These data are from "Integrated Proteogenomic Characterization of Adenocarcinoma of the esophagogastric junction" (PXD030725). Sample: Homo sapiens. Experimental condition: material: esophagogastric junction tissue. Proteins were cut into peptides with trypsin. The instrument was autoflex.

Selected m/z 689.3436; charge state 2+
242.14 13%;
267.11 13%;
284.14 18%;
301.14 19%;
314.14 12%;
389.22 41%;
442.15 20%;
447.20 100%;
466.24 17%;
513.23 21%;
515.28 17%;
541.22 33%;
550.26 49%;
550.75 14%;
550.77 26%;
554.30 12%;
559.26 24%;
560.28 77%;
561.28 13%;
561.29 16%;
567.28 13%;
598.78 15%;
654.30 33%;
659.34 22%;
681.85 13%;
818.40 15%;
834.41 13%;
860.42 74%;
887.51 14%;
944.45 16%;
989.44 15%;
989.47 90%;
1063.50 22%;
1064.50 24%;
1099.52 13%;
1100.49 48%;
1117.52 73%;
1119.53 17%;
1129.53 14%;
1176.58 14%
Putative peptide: FLQESNVLYQH
Conf.: 99%
Lower-ranked matches: none
Elemental formula: C63H92N16O19; Matched intensity: 60%; Bonds covered: 7 of 10; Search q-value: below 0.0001; From protein: Signal transducer and activator of transcription 3 (STAT3, P40763); Protein's organism: Homo sapiens; Observed mass: 1376.673 Da; Specificity: one end was not made by the enzyme; Order not fixed by the main ion series: F1-L2, S5-N6, Q10-H11
Fragment ions: 447.20 = y3 | 989.47 = y8 | 560.28 = y4 | 860.42 = y7 | 1117.52 = y9 | 550.26 = y9-H2O 2+ | 1100.49 = y9-NH3 | 389.22 = b3 | 559.26 = y9 2+ | 659.34 = y5 | 284.14 = y2 | 818.40 = b7 | 550.75 = y9-NH3 2+ | 1099.52 = y9-H2O | 267.11 = y2-NH3